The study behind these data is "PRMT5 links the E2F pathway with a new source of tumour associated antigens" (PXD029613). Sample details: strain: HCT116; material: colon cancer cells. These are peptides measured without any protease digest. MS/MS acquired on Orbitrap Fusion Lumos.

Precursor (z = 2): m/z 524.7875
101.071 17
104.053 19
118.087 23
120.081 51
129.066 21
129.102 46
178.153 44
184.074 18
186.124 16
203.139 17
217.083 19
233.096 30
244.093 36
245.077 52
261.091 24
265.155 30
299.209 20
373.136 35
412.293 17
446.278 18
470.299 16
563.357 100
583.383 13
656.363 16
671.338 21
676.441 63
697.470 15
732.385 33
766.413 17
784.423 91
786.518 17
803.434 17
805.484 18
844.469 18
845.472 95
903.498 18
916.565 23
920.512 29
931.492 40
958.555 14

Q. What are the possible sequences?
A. GADEIGKLFV
ID confidence: confident
Runners-up: nothing close

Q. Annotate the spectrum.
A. 118.087 -> y1; 265.155 -> y2; 563.357 -> y5; 676.441 -> y6; 805.484 -> y7; 920.512 -> y8; 129.066 -> b2; 244.093 -> b3; 373.136 -> b4; 671.338 -> b7; 784.423 -> b8; 931.492 -> b9; 766.413 -> b8-H2O; 101.071 -> a2; 903.498 -> a9; 186.124 -> internal GK; 217.083 -> internal DE-CO; 245.077 -> internal DE; 299.209 -> internal IGK; 412.293 -> internal IGKL; 446.278 -> internal GKLF; 120.081 -> Imm-F

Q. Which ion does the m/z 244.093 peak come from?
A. It is b3 at m/z 244.093: the first 3 residues (GAD), charge 1+.

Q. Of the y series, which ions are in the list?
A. y1, y2, y5, y6, y7 and y8.

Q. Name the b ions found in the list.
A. b2, b3, b4, b7, b8 and b9.